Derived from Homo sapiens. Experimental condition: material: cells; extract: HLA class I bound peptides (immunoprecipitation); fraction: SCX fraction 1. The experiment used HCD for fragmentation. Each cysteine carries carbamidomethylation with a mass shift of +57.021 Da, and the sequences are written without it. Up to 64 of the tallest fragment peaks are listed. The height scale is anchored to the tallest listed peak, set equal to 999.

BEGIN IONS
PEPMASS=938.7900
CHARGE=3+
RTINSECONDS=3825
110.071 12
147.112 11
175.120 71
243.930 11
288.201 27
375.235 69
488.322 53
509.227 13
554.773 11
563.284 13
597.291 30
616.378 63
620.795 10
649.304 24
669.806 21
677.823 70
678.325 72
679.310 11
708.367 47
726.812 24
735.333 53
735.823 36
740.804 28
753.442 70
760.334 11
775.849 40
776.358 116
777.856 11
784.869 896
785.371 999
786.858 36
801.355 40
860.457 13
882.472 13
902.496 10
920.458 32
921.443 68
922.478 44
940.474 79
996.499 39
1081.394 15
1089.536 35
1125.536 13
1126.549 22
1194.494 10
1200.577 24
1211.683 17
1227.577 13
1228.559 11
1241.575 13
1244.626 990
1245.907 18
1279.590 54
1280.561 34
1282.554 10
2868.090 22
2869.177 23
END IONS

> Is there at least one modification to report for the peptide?
No, none.

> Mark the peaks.
110.071 (immonium H); 175.120 (y1); 288.201 (y2); 375.235 (y3); 488.322 (y4); 554.773 (y9-NH3^2+); 563.284 (y9^2+); 616.378 (y5); 620.795 (y10^2+); 677.823 (y11^2+); 678.325 (y11^2+ isotope); 726.812 (y12-NH3^2+); 735.333 (y12^2+); 753.442 (y6); 775.849 (y13-H2O^2+); 776.358 (y13-NH3^2+); 784.869 (y13^2+); 785.371 (y13^2+ isotope); 882.472 (y7)

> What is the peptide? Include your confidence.
LKADKDYHFKVDNDENEHQLSLR (prob. 90%)